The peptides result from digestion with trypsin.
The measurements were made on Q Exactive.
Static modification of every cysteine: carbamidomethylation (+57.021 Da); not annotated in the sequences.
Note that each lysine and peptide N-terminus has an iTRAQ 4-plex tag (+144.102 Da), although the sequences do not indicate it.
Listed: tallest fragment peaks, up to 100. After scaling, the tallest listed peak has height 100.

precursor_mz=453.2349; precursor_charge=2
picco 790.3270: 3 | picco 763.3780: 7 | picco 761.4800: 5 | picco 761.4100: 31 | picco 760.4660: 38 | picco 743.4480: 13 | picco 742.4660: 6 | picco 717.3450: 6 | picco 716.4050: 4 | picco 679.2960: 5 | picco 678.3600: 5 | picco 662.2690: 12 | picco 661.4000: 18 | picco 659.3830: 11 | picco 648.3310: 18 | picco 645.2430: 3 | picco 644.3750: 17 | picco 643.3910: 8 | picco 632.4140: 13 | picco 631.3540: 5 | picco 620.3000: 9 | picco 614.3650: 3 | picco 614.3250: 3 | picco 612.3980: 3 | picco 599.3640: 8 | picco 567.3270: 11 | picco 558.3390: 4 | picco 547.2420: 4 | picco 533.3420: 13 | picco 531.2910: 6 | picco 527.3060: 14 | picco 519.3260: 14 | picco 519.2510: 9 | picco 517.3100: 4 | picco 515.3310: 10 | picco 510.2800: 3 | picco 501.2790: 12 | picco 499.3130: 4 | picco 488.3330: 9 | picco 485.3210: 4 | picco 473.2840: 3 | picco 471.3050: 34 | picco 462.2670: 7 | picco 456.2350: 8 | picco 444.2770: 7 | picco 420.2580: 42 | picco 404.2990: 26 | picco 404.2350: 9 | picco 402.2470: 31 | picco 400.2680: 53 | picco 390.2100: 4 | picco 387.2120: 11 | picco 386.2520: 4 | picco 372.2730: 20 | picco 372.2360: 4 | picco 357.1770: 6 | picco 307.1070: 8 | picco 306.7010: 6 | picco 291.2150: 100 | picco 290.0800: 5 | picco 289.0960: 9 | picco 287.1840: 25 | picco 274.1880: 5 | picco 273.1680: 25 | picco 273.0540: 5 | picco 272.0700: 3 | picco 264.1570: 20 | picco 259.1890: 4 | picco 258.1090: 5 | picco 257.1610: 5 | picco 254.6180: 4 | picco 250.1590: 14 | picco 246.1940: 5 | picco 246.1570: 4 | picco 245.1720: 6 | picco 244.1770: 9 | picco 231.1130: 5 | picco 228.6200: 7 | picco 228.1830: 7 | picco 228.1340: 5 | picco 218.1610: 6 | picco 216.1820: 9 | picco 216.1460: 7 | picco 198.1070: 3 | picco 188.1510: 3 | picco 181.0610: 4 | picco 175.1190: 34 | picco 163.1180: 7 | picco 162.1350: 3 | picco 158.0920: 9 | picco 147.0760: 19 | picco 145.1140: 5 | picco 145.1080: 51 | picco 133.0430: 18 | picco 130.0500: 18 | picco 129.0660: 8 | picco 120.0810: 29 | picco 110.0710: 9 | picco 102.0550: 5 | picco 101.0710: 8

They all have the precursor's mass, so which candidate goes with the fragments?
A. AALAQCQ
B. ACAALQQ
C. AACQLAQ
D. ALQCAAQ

Select A (AALAQCQ).

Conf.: probable
Labelled peaks:
147.0760  y1 +Q
307.1070  y2 +C
216.1460  b1 +A
287.1840  b2 +A
400.2680  b3 +L
471.3050  b4 +A
599.3640  b5 +Q
129.0660  y1-H2O
130.0500  y1-NH3
289.0960  y2-H2O
290.0800  y2-NH3
188.1510  a1
259.1890  a2
372.2730  a3
101.0710  Imm-Q
133.0430  Imm-C(cam)
145.1080  tag ion